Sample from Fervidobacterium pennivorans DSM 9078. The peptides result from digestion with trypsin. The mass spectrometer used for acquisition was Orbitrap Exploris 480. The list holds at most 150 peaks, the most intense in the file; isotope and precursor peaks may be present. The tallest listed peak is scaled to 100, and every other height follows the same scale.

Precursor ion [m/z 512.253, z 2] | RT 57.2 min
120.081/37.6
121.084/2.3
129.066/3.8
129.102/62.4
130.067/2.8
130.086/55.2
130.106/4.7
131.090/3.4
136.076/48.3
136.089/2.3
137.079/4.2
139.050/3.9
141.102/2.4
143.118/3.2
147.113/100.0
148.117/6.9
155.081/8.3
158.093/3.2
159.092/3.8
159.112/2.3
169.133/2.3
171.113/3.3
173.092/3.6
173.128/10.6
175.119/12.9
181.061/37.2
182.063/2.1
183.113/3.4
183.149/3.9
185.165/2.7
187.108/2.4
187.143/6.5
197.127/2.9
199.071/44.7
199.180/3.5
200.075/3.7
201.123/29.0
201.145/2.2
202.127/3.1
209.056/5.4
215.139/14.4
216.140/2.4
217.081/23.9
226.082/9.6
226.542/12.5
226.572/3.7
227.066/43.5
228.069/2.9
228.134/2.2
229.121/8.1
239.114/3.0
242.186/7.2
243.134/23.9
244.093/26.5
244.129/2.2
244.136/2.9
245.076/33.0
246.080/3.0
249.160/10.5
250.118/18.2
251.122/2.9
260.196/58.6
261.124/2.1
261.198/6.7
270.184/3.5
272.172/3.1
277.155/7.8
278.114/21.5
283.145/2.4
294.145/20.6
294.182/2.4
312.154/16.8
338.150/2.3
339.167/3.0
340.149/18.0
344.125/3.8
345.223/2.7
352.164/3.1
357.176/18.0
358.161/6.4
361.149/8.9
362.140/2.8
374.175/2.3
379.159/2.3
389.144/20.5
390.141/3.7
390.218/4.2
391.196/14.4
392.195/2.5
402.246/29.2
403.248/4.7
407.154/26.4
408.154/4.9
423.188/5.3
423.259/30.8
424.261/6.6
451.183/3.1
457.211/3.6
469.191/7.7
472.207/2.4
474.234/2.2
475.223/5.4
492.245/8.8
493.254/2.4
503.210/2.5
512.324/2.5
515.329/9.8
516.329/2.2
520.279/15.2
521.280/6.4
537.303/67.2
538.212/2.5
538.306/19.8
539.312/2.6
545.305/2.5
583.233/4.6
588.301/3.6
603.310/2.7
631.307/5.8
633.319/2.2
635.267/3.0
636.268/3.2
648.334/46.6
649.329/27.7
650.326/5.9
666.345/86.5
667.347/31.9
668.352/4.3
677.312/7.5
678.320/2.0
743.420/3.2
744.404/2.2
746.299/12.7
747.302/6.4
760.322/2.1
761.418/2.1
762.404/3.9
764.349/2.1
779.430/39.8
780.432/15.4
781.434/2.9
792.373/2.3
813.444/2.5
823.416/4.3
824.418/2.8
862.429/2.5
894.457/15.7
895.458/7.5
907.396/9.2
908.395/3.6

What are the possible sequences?
EDLENYLK
Estimated probability: 0.99

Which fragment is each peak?
129.10: y1-H2O | 130.09: y1-NH3 | 130.11: y1-H2O isotope | 131.09: y1-NH3 isotope | 136.08: imm Y | 137.08: imm Y isotope | 147.11: y1 | 148.12: y1 isotope | 215.14: LE-CO internal | 216.14: LE-CO internal isotope | 217.08: a2 | 226.08: EN-H2O internal | 227.07: b2-H2O | 228.07: b2-H2O isotope | 242.19: y2-H2O | 243.13: LE internal | 244.09: EN internal | 244.14: LE internal isotope | 245.08: b2 | 246.08: b2 isotope | 249.16: YL-CO internal | 250.12: NY-CO internal | 251.12: NY-CO internal isotope | 260.20: y2 | 261.20: y2 isotope | 277.16: YL internal | 278.11: NY internal | 339.17: LEN-H2O internal | 340.15: b3-H2O | 357.18: LEN internal | 358.16: b3 | 389.14: ENY-H2O internal | 390.22: y6++ | 391.20: NYL internal | 407.15: ENY internal | 408.15: ENY internal isotope | 423.26: y3 | 424.26: y3 isotope | 469.19: b4-H2O | 472.21: DLEN internal | 520.28: y4-NH3 | 521.28: y4-NH3 isotope | 537.30: y4 | 538.31: y4 isotope | 539.31: y4 2nd isotope | 583.23: b5-H2O | 648.33: y5-H2O | 666.35: y5 | 667.35: y5 isotope | 668.35: y5 2nd isotope | 746.30: b6-H2O | 747.30: b6-H2O isotope | 761.42: y6-H2O | 762.40: y6-NH3 | 779.43: y6 | 780.43: y6 isotope | 781.43: y6 2nd isotope | 894.46: y7 | 895.46: y7 isotope
Likely interfering peptide: FYTHSGVDLIGVAR, charge 3, m/z 512.27; its peaks: 175.12: y1 | 345.22: y3 | 402.25: y4 | 515.33: y5 | 907.40: b8